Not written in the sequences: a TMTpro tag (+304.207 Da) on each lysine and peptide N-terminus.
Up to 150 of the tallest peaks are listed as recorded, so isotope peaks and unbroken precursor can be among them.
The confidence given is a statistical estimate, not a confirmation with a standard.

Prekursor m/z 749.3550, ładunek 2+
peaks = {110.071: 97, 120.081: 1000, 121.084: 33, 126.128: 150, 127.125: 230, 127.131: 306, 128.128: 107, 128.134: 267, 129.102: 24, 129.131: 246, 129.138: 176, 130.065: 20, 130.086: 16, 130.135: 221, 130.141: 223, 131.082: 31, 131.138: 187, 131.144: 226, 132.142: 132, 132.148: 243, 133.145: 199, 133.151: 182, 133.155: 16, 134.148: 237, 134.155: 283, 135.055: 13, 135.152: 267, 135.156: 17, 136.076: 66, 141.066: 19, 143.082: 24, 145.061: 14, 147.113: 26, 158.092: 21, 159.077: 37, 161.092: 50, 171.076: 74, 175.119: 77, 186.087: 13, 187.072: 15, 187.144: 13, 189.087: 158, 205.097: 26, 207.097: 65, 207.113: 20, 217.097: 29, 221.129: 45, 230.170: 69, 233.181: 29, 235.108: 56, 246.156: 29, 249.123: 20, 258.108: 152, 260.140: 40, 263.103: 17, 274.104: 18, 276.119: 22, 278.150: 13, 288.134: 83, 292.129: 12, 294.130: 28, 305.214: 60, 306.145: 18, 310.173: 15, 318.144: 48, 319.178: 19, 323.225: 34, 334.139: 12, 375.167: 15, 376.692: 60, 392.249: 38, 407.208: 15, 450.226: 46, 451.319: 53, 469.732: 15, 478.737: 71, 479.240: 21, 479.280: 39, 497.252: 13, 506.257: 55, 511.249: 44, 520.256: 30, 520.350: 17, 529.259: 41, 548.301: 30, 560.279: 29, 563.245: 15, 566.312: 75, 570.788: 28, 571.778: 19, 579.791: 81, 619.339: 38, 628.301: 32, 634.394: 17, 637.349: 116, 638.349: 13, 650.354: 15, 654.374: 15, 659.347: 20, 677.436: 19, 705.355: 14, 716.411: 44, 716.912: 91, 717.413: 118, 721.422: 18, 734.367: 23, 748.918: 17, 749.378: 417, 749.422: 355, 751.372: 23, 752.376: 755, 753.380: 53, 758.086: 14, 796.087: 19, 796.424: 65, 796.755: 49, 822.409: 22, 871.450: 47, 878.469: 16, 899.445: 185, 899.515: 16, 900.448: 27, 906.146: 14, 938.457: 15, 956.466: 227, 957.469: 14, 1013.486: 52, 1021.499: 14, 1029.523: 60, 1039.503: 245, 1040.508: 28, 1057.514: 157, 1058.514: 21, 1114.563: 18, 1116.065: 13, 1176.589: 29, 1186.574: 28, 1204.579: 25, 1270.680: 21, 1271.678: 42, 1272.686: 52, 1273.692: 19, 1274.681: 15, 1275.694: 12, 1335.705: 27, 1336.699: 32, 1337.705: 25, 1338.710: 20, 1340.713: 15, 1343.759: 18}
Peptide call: SSSADFGTFSTS [confident]
PTMs: only the fixed ones | Theoretical neutral mass: 1496.6956 Da | Intensity explained: 70% | Cleavages seen: 10 of 11 | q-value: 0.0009 | From protein: Arf-GAP domain and FG repeat-containing protein 1 (Agfg1, Q8K2K6) | Measured neutral mass: 1496.695 Da | Peptide ends: one end was not made by the enzyme
What each peak is:
y2: 207.097
y3: 294.130
b1: 392.249
b2: 479.280
b3: 566.312
b4: 637.349
b5: 752.376
b6: 899.445
b7: 956.466
b8: 1057.514
b9: 1204.579
y2-H2O: 189.087
y3-H2O: 276.119
b3-H2O: 548.301
b4-H2O: 619.339
b5-H2O: 734.367
b7-H2O: 938.457
b8-H2O: 1039.503
b9-H2O: 1186.574
a6: 871.450
a8: 1029.523
a9: 1176.589
int(SA-CO): 131.082
int(SA-H2O): 141.066
int(SA): 159.077
int(AD): 187.072
int(FG): 205.097
int(FS-CO): 207.113
int(FS-H2O): 217.097
int(TF-CO): 221.129
int(FS): 235.108
int(TF): 249.123
int(DF): 263.103
int(SAD): 274.104
int(FGT-H2O): 288.134
int(FGT): 306.145
int(ADF): 334.139
F immonium: 120.081
whole tag: 305.214
reporter ion: 126.128
reporter ion: 127.125
reporter ion: 127.131
reporter ion: 128.128
reporter ion: 128.134
reporter ion: 129.131
reporter ion: 129.138
reporter ion: 130.135
reporter ion: 130.141
reporter ion: 131.138
reporter ion: 131.144
reporter ion: 132.142
reporter ion: 132.148
reporter ion: 133.145
reporter ion: 133.151
reporter ion: 133.155
reporter ion: 134.148
reporter ion: 134.155
reporter ion: 135.152
reporter ion: 135.156
F immonium 13C: 121.084
b4 13C: 638.349
b5 13C: 753.380
b6 13C: 900.448
b7 13C: 957.469
b8-H2O 13C: 1040.508
b8 13C: 1058.514

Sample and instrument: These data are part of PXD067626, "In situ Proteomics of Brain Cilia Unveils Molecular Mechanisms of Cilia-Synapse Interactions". Taxonomy: Mus musculus. Sample conditions: extract: streptavidin-enriched biotinylated proteins; fraction: fraction 4. The digestion used trypsin. Fragmentation mode: HCD.